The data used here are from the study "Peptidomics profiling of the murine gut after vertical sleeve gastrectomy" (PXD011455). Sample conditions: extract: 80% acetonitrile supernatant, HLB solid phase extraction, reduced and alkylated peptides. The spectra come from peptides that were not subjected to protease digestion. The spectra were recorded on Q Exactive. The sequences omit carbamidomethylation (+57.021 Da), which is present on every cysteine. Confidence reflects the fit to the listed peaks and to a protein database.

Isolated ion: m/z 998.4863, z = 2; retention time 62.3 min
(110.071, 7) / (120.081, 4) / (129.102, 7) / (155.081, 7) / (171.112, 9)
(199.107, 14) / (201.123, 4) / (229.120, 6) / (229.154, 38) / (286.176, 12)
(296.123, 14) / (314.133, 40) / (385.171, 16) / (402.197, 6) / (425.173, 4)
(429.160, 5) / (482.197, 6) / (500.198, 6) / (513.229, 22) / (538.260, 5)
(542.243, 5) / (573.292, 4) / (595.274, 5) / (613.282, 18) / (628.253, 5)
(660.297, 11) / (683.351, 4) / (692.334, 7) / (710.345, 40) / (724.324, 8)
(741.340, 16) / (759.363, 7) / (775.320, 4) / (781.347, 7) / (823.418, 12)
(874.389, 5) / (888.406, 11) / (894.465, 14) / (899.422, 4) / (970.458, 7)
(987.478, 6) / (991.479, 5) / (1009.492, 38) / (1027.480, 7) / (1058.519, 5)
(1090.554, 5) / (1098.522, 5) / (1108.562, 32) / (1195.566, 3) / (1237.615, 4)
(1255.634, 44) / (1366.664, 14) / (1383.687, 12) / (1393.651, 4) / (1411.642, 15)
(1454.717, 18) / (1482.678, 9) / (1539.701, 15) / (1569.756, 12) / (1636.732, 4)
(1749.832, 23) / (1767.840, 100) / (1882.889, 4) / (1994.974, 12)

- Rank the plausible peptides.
  LDPTDAQFVDAIHTDAGPI (99%)

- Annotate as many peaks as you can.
  1255.634 y12, 710.345 y7, 314.133 internal-DPT, 229.154 y2, 1009.492 y10, 1108.562 y11, 513.229 internal-PTDAQ, 1454.717 y14, 613.282 b6, 385.171 internal-PTDA, 741.340 b7, 894.465 y9, 1366.664 y13-17, 199.107 internal-PT, 296.123 internal-DPT-18, 1383.687 y13, 1569.756 y15, 286.176 y3, 888.406 b8, 660.297 internal-PTDAQF, 171.112 internal-PT-28, 970.458 b9-17, 692.334 y7-18, 110.071 imm H, 155.081 internal-GP, 987.478 b9, 229.120 b2, 429.160 internal-DPTD, 991.479 y10-18, 542.243 b5, 1090.554 y11-18, 595.274 b6-18, 201.123 a2, 573.292 y6, 1237.615 y12-18, 120.081 imm F, 1882.889 y18